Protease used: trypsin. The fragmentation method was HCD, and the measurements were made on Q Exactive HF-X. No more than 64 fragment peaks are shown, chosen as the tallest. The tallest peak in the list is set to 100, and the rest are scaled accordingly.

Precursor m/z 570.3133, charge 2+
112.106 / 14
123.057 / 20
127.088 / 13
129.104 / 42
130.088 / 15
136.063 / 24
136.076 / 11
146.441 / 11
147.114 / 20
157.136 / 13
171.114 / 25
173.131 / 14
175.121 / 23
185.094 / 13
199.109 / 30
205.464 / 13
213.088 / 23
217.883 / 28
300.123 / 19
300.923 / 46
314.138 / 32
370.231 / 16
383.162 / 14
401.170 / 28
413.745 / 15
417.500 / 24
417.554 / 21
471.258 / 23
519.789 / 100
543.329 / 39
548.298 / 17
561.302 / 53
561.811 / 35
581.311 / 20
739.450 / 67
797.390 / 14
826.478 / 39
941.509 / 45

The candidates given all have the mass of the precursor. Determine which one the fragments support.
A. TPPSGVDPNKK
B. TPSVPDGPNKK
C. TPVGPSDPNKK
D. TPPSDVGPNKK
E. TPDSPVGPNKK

Option E. b and y ion matches: 5 for A, 6 for B, 5 for C, 6 for D and 12 for E.

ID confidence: 99%
Fragment annotation:
- 129.10: y1-H2O
- 130.09: y1-NH3
- 147.11: y1
- 171.11: a2
- 185.09: int(SP)
- 199.11: b2
- 213.09: int(PD)
- 300.12: int(PDS)
- 314.14: b3
- 370.23: y7 2+
- 383.16: b4-H2O
- 401.17: b4
- 413.75: y8 2+
- 471.26: y9 2+
- 519.79: y10 2+
- 543.33: y5
- 561.30: precursor-H2O 2+
- 739.45: y7
- 826.48: y8
- 941.51: y9